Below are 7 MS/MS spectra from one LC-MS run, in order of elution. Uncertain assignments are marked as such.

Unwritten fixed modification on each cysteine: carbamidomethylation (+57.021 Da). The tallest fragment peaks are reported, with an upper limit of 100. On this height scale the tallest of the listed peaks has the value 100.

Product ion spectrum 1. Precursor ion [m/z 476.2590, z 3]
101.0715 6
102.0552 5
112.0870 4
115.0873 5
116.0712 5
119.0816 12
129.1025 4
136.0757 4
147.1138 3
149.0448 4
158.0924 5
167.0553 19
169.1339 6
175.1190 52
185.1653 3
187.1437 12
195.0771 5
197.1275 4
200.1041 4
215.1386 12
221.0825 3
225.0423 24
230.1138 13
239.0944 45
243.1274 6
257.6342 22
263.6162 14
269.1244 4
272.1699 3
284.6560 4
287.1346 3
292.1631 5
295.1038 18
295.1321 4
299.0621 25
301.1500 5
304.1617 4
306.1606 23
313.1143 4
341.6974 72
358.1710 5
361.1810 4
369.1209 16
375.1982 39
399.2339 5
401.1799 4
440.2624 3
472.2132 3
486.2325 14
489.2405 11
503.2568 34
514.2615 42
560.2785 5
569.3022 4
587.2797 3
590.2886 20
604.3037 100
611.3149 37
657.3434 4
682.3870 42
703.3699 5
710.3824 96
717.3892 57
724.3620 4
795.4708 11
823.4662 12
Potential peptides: not identified

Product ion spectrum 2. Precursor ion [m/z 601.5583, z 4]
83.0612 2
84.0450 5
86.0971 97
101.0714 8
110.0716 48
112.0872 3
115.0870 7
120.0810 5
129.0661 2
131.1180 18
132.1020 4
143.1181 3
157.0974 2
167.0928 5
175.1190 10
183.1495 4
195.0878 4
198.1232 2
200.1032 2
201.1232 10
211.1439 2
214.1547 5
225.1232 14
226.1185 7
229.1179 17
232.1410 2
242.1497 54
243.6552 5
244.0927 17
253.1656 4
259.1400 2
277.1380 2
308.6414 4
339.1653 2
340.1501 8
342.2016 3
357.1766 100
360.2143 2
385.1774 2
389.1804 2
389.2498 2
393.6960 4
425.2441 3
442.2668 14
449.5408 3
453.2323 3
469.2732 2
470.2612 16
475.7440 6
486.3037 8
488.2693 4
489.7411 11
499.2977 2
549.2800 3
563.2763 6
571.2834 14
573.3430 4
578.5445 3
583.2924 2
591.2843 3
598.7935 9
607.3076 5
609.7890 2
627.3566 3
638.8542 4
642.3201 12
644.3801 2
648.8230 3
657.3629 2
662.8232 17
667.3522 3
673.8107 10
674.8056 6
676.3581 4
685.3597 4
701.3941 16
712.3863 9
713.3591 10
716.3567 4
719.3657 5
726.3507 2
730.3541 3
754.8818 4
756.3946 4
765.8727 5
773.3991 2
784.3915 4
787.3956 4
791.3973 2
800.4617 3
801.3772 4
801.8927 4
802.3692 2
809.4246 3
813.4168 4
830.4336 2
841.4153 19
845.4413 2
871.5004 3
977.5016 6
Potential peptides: none found

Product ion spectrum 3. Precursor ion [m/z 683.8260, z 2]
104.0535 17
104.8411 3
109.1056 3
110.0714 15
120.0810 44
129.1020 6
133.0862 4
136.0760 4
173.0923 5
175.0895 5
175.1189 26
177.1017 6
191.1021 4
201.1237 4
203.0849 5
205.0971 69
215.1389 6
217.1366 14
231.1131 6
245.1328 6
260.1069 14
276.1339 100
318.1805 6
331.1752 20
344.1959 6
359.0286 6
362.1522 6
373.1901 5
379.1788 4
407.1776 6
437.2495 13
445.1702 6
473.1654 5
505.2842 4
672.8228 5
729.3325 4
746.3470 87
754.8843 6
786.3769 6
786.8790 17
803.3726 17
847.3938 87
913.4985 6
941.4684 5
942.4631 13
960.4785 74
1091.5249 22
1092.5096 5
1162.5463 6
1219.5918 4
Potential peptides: {"FGAMLTPD(-h2o)DYVR": 0.45, "FGAMLTPDD(-h2o)YVR": 0.45}
The fragments leave the site open.
Protein match: Soluble lytic murein transglycosylase SdpA (sdpA, A0A0H3C7P1)
Taxon: Caulobacter vibrioides
Matched peaks (top candidate): immonium M 104.0535 | immonium F 120.0810 | immonium Y 136.0760 | int(AM-28) 175.0895 | y1 175.1189 | a2 177.1017 | int(AM) 203.0849 | b2 205.0971 | int(LT) 215.1389 | int(ML-28) 217.1366 | int(ML) 245.1328 | int(GAM) 260.1069 | b3 276.1339 | int(GAML) 373.1901 | a4 379.1788 | b4 407.1776 | y3 437.2495 | int(PD(-h2o)DY) 473.1654 | y6 746.3470 | y7 847.3938 | y8-18 942.4631 | y8 960.4785 | y9 1091.5249 | y10 1162.5463

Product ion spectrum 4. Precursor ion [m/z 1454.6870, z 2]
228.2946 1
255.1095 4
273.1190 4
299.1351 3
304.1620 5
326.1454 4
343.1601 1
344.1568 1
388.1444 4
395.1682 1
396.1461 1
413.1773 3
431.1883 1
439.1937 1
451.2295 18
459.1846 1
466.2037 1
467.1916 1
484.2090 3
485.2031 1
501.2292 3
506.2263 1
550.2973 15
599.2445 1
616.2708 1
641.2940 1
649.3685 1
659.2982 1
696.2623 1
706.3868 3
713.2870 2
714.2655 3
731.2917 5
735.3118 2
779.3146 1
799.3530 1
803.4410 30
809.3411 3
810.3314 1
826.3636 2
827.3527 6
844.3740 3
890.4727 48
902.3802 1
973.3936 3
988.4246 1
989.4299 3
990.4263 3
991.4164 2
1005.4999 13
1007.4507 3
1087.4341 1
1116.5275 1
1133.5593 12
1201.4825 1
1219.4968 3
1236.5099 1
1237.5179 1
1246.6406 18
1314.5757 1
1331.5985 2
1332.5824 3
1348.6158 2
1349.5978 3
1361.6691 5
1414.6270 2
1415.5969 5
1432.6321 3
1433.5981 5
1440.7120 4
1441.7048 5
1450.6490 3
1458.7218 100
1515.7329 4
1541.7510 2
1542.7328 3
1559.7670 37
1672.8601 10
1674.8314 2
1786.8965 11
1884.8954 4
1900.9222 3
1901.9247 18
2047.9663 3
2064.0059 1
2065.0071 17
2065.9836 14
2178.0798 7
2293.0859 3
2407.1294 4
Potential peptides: {"ANSASANDLYN(deam)NLTPDLQDSPGVVFER": 0.95}
Modified residues: deamidation on N11
Protein match: Soluble lytic murein transglycosylase SdpA (sdpA, A0A0H3C7P1)
Taxon: Caulobacter vibrioides
Order not fixed by the main ion series: A1-S3, E26-R27
Matched peaks: b3-18 255.1095 | b3 273.1190 | y2 304.1620 | b4-18 326.1454 | int(NDL) 343.1601 | b4 344.1568 | int(SAND) 388.1444 | b5-18 413.1773 | b5 431.1883 | y3 451.2295 | b6-18 484.2090 | b6-17 485.2031 | int(NDLY) 506.2263 | y4 550.2973 | b7-17 599.2445 | b7 616.2708 | y5 649.3685 | y6 706.3868 | b8-18 713.2870 | b8-17 714.2655 | b8 731.2917 | y7 803.4410 | b9-18 826.3636 | b9-17 827.3527 | b9 844.3740 | y8 890.4727 | b10-18 989.4299 | b10-17 990.4263 | y9 1005.4999 | b10 1007.4507 | y10-17 1116.5275 | y10 1133.5593 | b12-17 1219.4968 | b12 1236.5099 | b12 13C 1237.5179 | y11 1246.6406 | b13-18 1331.5985 | b13-17 1332.5824 | b13 1349.5978 | y12 1361.6691 | b14-18 1432.6321 | y13-18 1440.7120 | y13-17 1441.7048 | b14 1450.6490 | y13 1458.7218 | y14-18 1541.7510 | y14-17 1542.7328 | y14 1559.7670 | y15 1672.8601 | y16 1786.8965 | y17-17 1884.8954 | y17 1901.9247 | y18-17 2047.9663 | y18 2065.0071 | y19 2178.0798 | y20 2293.0859 | y21 2407.1294

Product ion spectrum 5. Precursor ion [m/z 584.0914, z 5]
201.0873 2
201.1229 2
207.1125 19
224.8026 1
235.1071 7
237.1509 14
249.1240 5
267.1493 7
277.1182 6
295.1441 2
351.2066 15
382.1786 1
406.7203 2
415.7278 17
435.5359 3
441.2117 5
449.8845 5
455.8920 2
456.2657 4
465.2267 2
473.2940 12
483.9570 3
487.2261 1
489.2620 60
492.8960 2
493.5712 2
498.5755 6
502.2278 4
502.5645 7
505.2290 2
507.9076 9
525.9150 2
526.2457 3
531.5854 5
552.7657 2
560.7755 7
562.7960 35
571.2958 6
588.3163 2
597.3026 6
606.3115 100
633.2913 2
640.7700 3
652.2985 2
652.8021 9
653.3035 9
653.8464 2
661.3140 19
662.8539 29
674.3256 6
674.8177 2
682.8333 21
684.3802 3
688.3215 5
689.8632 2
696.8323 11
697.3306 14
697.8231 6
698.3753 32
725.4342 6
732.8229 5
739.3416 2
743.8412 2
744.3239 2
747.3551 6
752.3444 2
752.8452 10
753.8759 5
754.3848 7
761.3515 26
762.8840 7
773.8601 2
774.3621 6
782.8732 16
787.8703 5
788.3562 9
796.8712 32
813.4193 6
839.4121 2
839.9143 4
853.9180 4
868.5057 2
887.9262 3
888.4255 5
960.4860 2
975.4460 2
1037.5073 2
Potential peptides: {"KIAQWQLVDSNAEALSFFELDAARR and a calcium ion in place of two protons (+37.947 Da), position not fixed by the fragments": 0.90}
Protein match: Soluble lytic murein transglycosylase SdpA (sdpA, A0A0H3C7P1)
Taxon: Caulobacter vibrioides
Matched peaks: int(AE) 201.0873 | int(LS) 201.1229 | int(SF-28) 207.1125 | int(SF) 235.1071 | y4(2+) 237.1509 | int(FE-28) 249.1240 | int(FF-28) 267.1493 | int(FE) 277.1182 | int(FF) 295.1441 | y6(2+) 351.2066 | int(SFF) 382.1786 | y7-18(2+) 406.7203 | y7(2+) 415.7278 | y4-17 456.2657 | y4 473.2940 | y8(2+) 489.2620 | int(FELD) 505.2290 | b9(2+) 560.7755 | y9(2+) 562.7960 | y5-17 571.2958 | y5 588.3163 | y10-18(2+) 597.3026 | y10(2+) 606.3115 | b11-17(2+) 652.8021 | b11-17(2+) 13C 653.3035 | y11-18(2+) 653.8464 | b11(2+) 661.3140 | y11(2+) 662.8539 | y6-17 684.3802 | b12-17(2+) 688.3215 | y12-17(2+) 689.8632 | b12(2+) 696.8323 | b12(2+) 13C 697.3306 | y12(2+) 698.3753 | b13-18(2+) 752.3444 | b13-17(2+) 752.8452 | y13-17(2+) 754.3848 | b13(2+) 761.3515 | b14-18(2+) 787.8703 | b14-17(2+) 788.3562 | b14(2+) 796.8712 | y7-17 813.4193 | b7 868.5057 | b16-18(2+) 887.9262 | b16-17(2+) 888.4255 | y8-17 960.4860

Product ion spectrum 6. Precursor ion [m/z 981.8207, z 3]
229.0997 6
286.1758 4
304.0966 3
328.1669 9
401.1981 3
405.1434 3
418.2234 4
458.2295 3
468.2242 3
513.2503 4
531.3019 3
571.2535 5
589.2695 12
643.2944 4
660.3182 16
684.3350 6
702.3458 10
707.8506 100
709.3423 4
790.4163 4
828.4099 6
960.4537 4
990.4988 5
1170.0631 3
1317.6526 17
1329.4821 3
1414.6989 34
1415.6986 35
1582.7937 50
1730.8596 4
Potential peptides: unassigned

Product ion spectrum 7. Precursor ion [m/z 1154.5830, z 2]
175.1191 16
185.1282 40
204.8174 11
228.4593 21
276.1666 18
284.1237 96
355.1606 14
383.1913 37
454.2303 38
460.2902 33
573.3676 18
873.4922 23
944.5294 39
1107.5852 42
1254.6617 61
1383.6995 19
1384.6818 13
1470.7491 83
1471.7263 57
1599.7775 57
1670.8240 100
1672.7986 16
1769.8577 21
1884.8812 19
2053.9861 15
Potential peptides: unassigned

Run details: Sampled organism(s): Caulobacter vibrioides. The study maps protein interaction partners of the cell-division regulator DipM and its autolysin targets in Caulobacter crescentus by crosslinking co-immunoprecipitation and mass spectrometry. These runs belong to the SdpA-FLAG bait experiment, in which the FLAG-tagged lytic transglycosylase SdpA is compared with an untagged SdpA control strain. Sample details: strain: NA1000 derivative; material: cells; extract: anti-FLAG co-immunoprecipitation after formaldehyde crosslinking. Digestion of the proteins employed trypsin. Data were collected with HCD fragmentation on Q Exactive Plus.